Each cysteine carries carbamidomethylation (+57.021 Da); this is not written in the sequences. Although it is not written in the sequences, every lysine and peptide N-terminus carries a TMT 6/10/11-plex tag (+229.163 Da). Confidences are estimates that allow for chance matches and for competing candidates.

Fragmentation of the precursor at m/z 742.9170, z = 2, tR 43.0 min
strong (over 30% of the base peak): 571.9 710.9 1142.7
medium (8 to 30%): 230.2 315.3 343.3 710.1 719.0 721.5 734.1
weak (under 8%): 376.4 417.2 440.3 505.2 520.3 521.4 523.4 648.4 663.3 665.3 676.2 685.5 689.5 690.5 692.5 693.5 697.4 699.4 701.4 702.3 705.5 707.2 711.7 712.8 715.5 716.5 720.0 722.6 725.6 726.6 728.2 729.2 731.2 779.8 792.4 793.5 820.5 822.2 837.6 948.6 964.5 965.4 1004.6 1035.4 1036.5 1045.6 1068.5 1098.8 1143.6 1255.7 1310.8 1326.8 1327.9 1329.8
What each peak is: 648.4 (y6), 820.5 (y8), 948.6 (y10), 1045.6 (y11), 523.4 (y11(2+)), 1142.7 (y12), 571.9 (y12(2+)), 343.3 (b1), 440.3 (b2), 837.6 (b7), 1310.8 (b12), 701.4 (y7-18), 315.3 (a1), 734.1 (parent-18(2+)), 1143.6 (y12+i)
Peptide call: LPPGATAATATER - 99%
Chemical formula: C61[13C]4H110N17[15N]O21 | Theoretical neutral mass: 1483.8197 Da | Precursor mass error: -0.2 ppm | Share of listed intensity explained: 47% | Cleavages seen: 6 of 12 | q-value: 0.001 | Taxon: Homo sapiens | Measured neutral mass: 1483.819 Da | Residues whose order the peaks leave open: G4-A5, T6-A7, A8-E12

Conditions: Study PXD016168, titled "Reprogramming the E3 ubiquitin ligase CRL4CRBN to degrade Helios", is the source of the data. The sample originates from Homo sapiens. Recorded for this sample: run type: fraction series; strain: Jurkat; material: cells; health: T-cell acute lymphoblastic leukemia cell line; time: 4 hours; tmt channels: vehicle (DMSO) x3, ALV1 1 µM, ALV2 1 µM; fraction: 12. Digestion: trypsin. Fragmentation: CID; instrument: Orbitrap Fusion Lumos. The fragment scans are low resolution (about ±0.5 m/z).